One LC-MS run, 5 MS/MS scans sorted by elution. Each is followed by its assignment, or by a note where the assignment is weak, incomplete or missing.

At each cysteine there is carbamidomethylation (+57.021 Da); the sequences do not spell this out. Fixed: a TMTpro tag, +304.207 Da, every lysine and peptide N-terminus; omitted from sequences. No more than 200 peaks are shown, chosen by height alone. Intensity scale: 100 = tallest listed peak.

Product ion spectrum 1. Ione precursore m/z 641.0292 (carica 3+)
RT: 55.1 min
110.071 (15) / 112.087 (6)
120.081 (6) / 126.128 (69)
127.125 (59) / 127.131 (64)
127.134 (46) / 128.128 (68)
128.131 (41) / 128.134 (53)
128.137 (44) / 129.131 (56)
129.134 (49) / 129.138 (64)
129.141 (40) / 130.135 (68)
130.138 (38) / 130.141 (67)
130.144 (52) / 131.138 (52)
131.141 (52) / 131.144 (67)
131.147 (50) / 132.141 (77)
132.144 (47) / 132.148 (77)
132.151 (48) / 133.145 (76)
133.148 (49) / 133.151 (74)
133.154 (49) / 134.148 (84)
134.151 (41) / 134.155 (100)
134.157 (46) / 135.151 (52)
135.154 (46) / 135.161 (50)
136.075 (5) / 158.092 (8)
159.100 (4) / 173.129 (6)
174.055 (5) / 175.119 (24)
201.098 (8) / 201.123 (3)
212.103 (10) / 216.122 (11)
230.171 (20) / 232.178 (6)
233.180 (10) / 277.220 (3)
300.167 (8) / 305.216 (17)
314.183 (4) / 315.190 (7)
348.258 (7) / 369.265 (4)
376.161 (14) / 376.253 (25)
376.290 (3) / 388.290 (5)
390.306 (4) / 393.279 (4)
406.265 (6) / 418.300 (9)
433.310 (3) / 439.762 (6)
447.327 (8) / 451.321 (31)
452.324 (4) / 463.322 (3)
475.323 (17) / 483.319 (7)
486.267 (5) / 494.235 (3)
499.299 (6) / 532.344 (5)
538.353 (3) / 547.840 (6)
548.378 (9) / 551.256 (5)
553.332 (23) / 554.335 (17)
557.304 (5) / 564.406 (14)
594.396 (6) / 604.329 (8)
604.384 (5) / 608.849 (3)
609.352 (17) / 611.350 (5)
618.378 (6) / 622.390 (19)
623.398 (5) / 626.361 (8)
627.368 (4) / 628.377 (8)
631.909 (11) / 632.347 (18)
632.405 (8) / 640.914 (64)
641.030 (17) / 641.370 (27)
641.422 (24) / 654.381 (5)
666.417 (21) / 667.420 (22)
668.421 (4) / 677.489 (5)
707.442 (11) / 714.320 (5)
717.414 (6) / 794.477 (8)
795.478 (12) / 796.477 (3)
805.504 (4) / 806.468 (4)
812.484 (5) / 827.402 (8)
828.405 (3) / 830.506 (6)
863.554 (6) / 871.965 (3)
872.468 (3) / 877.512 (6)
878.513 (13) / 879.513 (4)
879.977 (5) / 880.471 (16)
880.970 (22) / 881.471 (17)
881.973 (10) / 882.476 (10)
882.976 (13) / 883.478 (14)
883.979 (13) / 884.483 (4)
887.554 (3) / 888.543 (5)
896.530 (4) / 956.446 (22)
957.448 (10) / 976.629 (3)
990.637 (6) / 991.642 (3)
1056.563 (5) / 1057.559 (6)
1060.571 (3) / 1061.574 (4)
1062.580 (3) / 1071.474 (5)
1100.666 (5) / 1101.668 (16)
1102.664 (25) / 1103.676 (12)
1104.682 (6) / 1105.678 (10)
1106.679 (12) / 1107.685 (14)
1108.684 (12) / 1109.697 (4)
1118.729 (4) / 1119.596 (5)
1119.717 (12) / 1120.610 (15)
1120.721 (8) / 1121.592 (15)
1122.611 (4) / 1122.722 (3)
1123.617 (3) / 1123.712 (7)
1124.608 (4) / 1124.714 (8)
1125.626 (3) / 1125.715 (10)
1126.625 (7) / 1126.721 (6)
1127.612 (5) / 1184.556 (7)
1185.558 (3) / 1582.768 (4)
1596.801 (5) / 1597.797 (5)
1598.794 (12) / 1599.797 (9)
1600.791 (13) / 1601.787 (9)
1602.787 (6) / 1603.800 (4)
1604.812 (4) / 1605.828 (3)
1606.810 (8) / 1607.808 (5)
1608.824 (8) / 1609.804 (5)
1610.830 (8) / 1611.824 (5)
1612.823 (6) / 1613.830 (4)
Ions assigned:
mz,ion
175.119,y1 +R
494.235,y3 +TW[Dioxidation]
551.256,y4 +G
714.320,y5 +Y
827.402,y6 +L
956.446,y7 +E
1071.474,y8 +D
1184.556,y9 +L
369.265,b1++ +K
483.319,b3++ +LD
547.840,b4++ +E
604.384,b5++ +L
158.092,y1-NH3
376.161,y2-NH3
641.030,p+++
112.087,imm(R-NH3)
136.075,imm(Y)
305.216,tag ion
126.128,tag reporter
127.125,tag reporter
127.131,tag reporter
127.134,tag reporter
128.128,tag reporter
128.131,tag reporter
128.134,tag reporter
128.137,tag reporter
129.131,tag reporter
129.134,tag reporter
129.138,tag reporter
129.141,tag reporter
130.135,tag reporter
130.138,tag reporter
130.141,tag reporter
130.144,tag reporter
131.138,tag reporter
131.141,tag reporter
131.144,tag reporter
131.147,tag reporter
132.141,tag reporter
132.144,tag reporter
132.148,tag reporter
132.151,tag reporter
133.145,tag reporter
133.148,tag reporter
133.151,tag reporter
133.154,tag reporter
134.148,tag reporter
134.151,tag reporter
134.155,tag reporter
134.157,tag reporter
135.151,tag reporter
135.154,tag reporter
135.161,tag reporter
641.370,p+++ 13C
828.405,y6 13C
957.448,y7 13C
1185.558,y9 13C
Plausible peptides:
- KLDELYGTW[Dioxidation]R, probability 0.40

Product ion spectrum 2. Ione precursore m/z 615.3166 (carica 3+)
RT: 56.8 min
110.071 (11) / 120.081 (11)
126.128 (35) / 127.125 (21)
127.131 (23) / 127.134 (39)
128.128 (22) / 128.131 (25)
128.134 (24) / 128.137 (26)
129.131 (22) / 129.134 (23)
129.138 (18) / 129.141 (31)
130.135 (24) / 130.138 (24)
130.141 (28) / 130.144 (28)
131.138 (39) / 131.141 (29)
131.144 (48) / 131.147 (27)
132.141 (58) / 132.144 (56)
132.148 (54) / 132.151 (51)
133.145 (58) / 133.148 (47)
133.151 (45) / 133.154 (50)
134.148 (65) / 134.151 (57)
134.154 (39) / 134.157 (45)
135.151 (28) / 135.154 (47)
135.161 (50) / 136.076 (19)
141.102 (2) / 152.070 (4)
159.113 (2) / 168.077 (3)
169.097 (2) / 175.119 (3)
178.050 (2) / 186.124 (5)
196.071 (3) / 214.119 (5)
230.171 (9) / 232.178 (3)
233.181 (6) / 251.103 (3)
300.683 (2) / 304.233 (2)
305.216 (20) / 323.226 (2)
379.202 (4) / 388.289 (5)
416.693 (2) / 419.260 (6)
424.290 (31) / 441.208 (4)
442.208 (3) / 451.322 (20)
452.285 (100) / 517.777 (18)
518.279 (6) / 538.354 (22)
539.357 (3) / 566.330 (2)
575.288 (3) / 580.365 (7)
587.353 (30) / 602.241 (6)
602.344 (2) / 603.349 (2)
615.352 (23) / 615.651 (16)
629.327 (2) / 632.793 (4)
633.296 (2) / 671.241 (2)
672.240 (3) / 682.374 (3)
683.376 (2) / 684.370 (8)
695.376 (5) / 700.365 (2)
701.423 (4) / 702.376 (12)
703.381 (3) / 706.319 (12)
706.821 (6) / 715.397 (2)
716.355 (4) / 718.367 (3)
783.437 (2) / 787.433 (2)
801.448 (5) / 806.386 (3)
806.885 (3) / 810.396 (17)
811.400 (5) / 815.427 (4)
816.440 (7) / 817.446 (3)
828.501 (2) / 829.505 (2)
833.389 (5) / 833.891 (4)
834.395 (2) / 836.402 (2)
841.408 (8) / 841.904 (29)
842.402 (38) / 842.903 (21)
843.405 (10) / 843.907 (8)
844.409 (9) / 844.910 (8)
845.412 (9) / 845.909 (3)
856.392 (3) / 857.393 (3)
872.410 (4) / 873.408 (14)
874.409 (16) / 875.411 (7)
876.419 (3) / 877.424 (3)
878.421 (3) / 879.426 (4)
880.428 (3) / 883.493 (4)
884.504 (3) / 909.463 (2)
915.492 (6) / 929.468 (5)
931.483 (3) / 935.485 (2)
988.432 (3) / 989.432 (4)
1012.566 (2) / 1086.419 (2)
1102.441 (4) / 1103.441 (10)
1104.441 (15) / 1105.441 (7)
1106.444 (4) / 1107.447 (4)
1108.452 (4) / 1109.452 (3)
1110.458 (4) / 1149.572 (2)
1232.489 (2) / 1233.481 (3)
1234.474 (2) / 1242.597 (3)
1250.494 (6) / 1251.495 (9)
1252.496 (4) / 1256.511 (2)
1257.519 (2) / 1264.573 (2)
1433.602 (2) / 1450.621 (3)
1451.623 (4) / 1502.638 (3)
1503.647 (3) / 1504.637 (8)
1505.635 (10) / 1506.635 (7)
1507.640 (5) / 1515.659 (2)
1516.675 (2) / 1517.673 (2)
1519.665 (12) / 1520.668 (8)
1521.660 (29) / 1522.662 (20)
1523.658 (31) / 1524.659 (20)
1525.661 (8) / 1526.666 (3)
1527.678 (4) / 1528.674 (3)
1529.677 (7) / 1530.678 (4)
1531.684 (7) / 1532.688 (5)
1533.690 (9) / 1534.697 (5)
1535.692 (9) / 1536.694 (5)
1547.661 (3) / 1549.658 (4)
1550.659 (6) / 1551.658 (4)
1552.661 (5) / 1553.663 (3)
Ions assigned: nothing assigned
Plausible peptides: not identified

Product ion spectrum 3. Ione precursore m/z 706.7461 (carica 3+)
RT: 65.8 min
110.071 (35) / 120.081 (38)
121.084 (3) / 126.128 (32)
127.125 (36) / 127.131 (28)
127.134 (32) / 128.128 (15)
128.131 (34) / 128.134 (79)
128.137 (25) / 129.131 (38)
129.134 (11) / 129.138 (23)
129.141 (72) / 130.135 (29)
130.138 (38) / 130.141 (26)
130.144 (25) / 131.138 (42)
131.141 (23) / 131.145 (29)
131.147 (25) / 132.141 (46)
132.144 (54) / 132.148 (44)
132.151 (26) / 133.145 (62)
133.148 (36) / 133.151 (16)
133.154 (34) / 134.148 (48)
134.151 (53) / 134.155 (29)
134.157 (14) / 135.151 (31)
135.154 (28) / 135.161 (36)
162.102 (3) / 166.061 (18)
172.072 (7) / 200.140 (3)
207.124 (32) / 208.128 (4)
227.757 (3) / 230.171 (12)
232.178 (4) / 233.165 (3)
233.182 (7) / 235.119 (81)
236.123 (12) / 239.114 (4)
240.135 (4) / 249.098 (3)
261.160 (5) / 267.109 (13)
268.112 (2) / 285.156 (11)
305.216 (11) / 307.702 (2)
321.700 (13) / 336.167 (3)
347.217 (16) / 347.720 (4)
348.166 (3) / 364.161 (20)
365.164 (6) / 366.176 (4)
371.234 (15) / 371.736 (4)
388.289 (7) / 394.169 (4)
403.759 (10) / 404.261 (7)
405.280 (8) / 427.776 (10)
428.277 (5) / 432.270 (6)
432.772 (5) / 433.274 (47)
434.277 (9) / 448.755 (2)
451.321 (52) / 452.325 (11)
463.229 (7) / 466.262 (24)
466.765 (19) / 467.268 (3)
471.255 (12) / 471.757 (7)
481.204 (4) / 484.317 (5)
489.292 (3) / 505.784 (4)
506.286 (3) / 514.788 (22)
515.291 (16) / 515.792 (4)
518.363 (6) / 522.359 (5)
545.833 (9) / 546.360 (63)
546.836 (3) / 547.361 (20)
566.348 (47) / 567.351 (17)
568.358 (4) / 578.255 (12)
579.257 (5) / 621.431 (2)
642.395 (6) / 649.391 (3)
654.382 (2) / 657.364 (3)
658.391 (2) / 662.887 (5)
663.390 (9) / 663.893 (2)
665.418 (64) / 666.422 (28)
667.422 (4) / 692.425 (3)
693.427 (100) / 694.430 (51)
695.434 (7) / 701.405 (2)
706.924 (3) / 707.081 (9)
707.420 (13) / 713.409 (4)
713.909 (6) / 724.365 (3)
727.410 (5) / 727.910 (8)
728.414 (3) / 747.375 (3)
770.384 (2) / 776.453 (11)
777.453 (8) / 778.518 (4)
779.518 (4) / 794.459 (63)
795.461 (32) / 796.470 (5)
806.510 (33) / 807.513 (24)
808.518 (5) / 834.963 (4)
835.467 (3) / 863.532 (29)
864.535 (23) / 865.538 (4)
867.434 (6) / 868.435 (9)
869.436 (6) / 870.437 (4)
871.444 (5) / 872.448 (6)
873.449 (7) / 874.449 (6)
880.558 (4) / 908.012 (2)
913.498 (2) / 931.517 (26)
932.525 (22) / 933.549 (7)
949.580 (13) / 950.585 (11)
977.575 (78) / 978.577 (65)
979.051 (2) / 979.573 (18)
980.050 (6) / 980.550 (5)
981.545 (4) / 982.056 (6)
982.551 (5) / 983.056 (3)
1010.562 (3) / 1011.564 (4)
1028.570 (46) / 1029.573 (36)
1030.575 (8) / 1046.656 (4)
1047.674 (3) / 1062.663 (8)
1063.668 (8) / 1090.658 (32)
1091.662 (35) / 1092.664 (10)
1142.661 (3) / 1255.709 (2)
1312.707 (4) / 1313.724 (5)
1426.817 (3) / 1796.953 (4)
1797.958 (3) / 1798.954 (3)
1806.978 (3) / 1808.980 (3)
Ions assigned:
mz,ion
451.321,y1 +K
566.348,y2 +D
665.418,y3 +V
794.459,y4 +E
931.517,y5 +H
466.262,y5++
1028.570,y6 +P
514.788,y6++
713.409,y10++
433.274,b1 +Q
546.360,b2 +L
693.427,b3 +F
806.510,b4 +I
863.532,b5 +G
977.575,b6 +N
1090.658,b7 +L
662.887,b9++ +PH
727.410,b10++ +E
776.453,y4-H2O
913.498,y5-H2O
1010.562,y6-H2O
505.784,y6-H2O++
834.963,y12-NH3++
654.382,b9-NH3++
405.280,a1
518.363,a2
778.518,a4
949.580,a6
1062.663,a7
172.072,internal-GN
207.124,internal-PH-CO
233.165,internal-LF-CO
235.119,internal-PH
239.114,internal-HE-CO
249.098,internal-HE-H2O
261.160,internal-LF
267.109,internal-HE
285.156,internal-IGN
348.166,internal-HEV-H2O
364.161,internal-PHE
366.176,internal-HEV
463.229,internal-PHEV
481.204,internal-HEVD
578.255,internal-PHEVD
110.071,imm(H)
120.081,imm(F)
305.216,tag ion
126.128,tag reporter
127.125,tag reporter
127.131,tag reporter
127.134,tag reporter
128.128,tag reporter
128.131,tag reporter
128.134,tag reporter
128.137,tag reporter
129.131,tag reporter
129.134,tag reporter
129.138,tag reporter
129.141,tag reporter
130.135,tag reporter
130.138,tag reporter
130.141,tag reporter
130.144,tag reporter
131.138,tag reporter
131.141,tag reporter
131.145,tag reporter
131.147,tag reporter
132.141,tag reporter
132.144,tag reporter
132.148,tag reporter
132.151,tag reporter
133.145,tag reporter
133.148,tag reporter
133.151,tag reporter
133.154,tag reporter
134.148,tag reporter
134.151,tag reporter
134.155,tag reporter
134.157,tag reporter
135.151,tag reporter
135.154,tag reporter
135.161,tag reporter
121.084,imm(F) 13C
208.128,internal-PH-CO 13C
236.123,internal-PH 13C
268.112,internal-HE 13C
365.164,internal-PHE 13C
434.277,b1 13C
452.325,y1 13C
466.765,y5++ 13C
467.268,y5++ 13C2
506.286,y6-H2O++ 13C
515.291,y6++ 13C
515.792,y6++ 13C2
547.361,b2 13C
567.351,y2 13C
568.358,y2 13C2
579.257,internal-PHEVD 13C
666.422,y3 13C
667.422,y3 13C2
694.430,b3 13C
695.434,b3 13C2
713.909,y10++ 13C
727.910,b10++ 13C
728.414,b10++ 13C2
777.453,y4-H2O 13C
779.518,a4 13C
795.461,y4 13C
796.470,y4 13C2
807.513,b4 13C
808.518,b4 13C2
835.467,y12-NH3++ 13C
864.535,b5 13C
865.538,b5 13C2
932.525,y5 13C
950.585,a6 13C
978.577,b6 13C
979.573,b6 13C2
1029.573,y6 13C
1030.575,y6 13C2
1063.668,a7 13C
1091.662,b7 13C
1092.664,b7 13C2
Plausible peptides:
- QLFIGNLPHEVDK, probability 0.99

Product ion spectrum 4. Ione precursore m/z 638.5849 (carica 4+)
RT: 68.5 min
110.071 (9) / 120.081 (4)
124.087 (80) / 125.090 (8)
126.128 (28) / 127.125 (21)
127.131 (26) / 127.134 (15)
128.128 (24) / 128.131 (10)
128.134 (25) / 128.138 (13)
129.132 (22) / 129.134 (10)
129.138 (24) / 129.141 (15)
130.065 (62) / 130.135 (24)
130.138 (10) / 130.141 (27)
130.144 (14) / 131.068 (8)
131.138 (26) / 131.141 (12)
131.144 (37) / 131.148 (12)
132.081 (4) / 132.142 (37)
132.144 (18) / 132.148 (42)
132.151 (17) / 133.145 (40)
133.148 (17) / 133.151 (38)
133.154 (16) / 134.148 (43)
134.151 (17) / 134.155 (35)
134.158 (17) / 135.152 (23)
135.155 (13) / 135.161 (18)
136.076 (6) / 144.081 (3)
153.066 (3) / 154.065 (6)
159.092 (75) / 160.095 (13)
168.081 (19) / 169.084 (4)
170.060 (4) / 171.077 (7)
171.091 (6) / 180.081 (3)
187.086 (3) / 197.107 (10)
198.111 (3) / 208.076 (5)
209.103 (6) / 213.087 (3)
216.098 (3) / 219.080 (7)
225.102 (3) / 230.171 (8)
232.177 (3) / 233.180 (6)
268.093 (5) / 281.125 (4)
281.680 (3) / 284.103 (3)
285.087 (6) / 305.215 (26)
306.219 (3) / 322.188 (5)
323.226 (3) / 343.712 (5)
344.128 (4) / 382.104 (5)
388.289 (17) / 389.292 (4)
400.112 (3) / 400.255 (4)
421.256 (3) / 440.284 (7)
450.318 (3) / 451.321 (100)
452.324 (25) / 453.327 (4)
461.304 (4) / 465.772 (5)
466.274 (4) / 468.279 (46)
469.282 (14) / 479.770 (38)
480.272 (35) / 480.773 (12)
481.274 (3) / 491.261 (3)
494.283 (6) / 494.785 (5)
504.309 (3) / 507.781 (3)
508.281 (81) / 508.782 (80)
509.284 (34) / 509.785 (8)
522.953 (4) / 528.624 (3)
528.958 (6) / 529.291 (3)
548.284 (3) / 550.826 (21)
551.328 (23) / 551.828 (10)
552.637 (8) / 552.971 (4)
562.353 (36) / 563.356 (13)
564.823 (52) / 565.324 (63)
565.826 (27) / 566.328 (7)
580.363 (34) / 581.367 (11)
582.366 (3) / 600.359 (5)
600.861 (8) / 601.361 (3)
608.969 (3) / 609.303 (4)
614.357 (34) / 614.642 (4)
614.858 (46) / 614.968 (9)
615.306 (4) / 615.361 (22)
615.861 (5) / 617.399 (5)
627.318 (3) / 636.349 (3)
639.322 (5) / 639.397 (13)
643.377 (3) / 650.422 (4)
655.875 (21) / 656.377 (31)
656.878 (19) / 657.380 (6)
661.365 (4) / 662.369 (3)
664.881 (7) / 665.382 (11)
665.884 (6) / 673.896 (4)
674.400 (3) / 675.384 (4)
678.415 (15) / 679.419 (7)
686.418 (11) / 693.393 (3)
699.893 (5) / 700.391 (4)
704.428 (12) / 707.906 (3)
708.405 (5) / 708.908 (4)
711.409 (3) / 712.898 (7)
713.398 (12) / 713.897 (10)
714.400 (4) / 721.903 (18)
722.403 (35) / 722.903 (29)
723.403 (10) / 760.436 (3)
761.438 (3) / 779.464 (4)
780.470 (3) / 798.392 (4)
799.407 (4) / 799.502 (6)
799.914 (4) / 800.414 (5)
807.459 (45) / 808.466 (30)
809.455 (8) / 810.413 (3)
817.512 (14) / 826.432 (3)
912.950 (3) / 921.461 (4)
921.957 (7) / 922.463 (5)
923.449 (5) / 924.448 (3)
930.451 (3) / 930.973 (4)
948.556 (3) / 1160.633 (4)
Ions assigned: nothing assigned
Plausible peptides: not identified

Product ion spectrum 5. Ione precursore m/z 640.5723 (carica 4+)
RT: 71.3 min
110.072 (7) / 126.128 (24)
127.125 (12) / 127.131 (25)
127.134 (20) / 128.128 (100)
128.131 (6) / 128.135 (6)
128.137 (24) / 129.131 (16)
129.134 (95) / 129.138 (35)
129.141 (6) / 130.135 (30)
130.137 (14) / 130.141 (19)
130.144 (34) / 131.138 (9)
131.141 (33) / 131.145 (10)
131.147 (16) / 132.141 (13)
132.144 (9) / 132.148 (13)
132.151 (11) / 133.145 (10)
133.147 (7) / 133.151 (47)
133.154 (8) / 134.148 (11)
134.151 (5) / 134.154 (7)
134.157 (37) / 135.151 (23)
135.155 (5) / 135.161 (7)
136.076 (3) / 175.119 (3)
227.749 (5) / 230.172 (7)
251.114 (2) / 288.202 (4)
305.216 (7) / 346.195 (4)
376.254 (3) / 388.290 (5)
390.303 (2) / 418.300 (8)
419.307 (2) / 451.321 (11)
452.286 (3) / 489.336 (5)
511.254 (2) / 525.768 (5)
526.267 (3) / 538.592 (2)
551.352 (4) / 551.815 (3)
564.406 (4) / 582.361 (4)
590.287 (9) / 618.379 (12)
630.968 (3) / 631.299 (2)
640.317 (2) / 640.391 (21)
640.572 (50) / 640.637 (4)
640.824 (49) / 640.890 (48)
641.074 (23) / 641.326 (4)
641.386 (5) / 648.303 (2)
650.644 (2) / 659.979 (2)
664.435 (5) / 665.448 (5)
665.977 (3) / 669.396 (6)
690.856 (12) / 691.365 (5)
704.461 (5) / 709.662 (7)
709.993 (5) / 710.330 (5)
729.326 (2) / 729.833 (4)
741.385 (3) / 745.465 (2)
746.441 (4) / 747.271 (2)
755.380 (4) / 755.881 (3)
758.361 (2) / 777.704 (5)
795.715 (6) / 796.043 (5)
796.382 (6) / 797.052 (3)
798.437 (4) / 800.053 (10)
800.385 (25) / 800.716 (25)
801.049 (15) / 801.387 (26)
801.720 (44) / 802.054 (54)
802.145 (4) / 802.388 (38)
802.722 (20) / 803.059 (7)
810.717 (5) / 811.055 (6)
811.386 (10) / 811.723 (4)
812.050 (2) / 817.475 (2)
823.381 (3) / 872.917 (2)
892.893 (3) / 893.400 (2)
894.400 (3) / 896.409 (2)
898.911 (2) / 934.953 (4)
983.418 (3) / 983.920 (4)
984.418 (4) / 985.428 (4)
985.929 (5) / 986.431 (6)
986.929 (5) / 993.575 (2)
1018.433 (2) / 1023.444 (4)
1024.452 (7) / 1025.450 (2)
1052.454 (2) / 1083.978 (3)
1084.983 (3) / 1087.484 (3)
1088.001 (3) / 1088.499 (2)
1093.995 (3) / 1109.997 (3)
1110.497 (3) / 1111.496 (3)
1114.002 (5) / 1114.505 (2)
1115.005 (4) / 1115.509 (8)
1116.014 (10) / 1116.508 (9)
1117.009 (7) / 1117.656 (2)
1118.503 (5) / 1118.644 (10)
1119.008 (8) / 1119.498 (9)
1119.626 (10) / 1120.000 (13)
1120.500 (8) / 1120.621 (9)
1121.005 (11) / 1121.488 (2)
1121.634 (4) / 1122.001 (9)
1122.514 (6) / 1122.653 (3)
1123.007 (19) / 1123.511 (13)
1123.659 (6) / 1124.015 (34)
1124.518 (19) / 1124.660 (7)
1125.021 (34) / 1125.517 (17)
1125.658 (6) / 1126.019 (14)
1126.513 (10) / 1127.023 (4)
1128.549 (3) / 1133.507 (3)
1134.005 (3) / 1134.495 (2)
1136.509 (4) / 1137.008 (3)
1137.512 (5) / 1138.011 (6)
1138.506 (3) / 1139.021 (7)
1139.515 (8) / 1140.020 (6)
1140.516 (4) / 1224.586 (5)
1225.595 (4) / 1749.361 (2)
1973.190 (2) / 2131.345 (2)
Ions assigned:
mz,ion
451.321,y1 +K
582.361,y2 +M
669.396,y3 +S
525.768,y6++ +MVE[Cation:Na]
590.287,y7++ +E
538.592,y10+++ +RYD
418.300,b1 +L
489.336,b2 +A
618.379,b3 +E
746.441,b4 +Q
817.475,b5 +A
551.815,b7++ +ER
690.856,b9++ +YD
755.380,b10++ +E
898.911,y12-NH3++
390.303,a1
640.572,p++++
136.076,imm(Y)
305.216,tag ion
126.128,tag reporter
127.125,tag reporter
127.131,tag reporter
127.134,tag reporter
128.128,tag reporter
128.131,tag reporter
128.135,tag reporter
128.137,tag reporter
129.131,tag reporter
129.134,tag reporter
129.138,tag reporter
129.141,tag reporter
130.135,tag reporter
130.137,tag reporter
130.141,tag reporter
130.144,tag reporter
131.138,tag reporter
131.141,tag reporter
131.145,tag reporter
131.147,tag reporter
132.141,tag reporter
132.144,tag reporter
132.148,tag reporter
132.151,tag reporter
133.145,tag reporter
133.147,tag reporter
133.151,tag reporter
133.154,tag reporter
134.148,tag reporter
134.151,tag reporter
134.154,tag reporter
134.157,tag reporter
135.151,tag reporter
135.155,tag reporter
135.161,tag reporter
419.307,b1 13C
526.267,y6++ 13C
640.824,p++++ 13C
641.074,p++++ 13C2
641.326,p++++ 13C3
755.881,b10++ 13C
Plausible peptides:
- LAEQAERYDEMVESMK, carrying a sodium ion in place of a proton (+21.982 Da) at an undetermined site, probability 0.90

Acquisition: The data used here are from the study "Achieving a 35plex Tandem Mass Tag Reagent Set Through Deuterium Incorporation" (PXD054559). Taxonomy: Homo sapiens. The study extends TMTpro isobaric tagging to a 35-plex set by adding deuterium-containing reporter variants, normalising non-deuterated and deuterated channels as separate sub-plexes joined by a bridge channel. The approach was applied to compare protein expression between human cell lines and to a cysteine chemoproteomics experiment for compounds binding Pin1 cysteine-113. Recorded for this sample: material: cells. The protein sample was treated with trypsin for digestion. The experiment used HCD for fragmentation.